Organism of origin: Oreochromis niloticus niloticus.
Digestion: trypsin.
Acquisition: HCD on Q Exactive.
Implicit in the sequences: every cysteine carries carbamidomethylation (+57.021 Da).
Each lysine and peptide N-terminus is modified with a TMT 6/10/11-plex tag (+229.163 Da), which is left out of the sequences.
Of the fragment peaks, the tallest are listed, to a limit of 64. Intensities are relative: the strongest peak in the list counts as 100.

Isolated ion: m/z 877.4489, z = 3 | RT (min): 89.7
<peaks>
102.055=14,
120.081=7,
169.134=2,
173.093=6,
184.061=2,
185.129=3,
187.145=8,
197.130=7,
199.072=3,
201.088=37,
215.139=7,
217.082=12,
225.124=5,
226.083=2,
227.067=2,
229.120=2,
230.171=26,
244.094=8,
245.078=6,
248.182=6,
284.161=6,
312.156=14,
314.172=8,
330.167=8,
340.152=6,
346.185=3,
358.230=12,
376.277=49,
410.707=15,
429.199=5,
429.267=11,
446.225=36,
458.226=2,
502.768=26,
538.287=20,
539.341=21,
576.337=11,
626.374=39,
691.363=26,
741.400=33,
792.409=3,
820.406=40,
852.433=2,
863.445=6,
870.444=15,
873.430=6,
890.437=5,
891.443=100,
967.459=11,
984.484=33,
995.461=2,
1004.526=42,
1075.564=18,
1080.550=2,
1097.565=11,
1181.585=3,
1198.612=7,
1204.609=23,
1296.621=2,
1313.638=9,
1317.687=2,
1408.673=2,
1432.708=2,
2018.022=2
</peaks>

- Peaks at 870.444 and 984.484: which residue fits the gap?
  The residue matching the gap of 114.040 is asparagine (N), residue mass 114.043.

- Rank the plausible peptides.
  QAFDEAIAELDTLNEDSYK, probability 99%

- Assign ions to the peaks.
  m/z 376.277: y1
m/z 539.341: y2
m/z 626.374: y3
m/z 741.400: y4
m/z 870.444: y5
m/z 984.484: y6
m/z 1097.565: y7
m/z 1198.612: y8
m/z 1313.638: y9
m/z 358.230: b1
m/z 429.267: b2
m/z 576.337: b3
m/z 691.363: b4
m/z 820.406: b5
m/z 891.443: b6
m/z 1004.526: b7
m/z 1075.564: b8
m/z 1204.609: b9
m/z 1317.687: b10
m/z 1432.708: b11
m/z 852.433: y5-H2O
m/z 967.459: y6-NH3
m/z 1080.550: y7-NH3
m/z 1181.585: y8-NH3
m/z 1296.621: y9-NH3
m/z 873.430: b6-H2O
m/z 792.409: a5
m/z 863.445: a6
m/z 173.093: internal EA-CO
m/z 185.129: internal AI
m/z 187.145: internal TL-CO
m/z 197.130: internal TL-H2O
m/z 199.072: internal DT-H2O
m/z 201.088: internal EA
m/z 215.139: internal TL
m/z 217.082: internal DT
m/z 226.083: internal NE-H2O
m/z 227.067: internal DE-H2O
m/z 229.120: internal LD
m/z 244.094: internal NE
m/z 245.078: internal DE
m/z 312.156: internal LDT-H2O
m/z 314.172: internal EAI
m/z 330.167: internal LDT
m/z 429.199: internal DEAI
m/z 458.226: internal TLNE
m/z 102.055: imm. E
m/z 120.081: imm. F
m/z 230.171: intact tag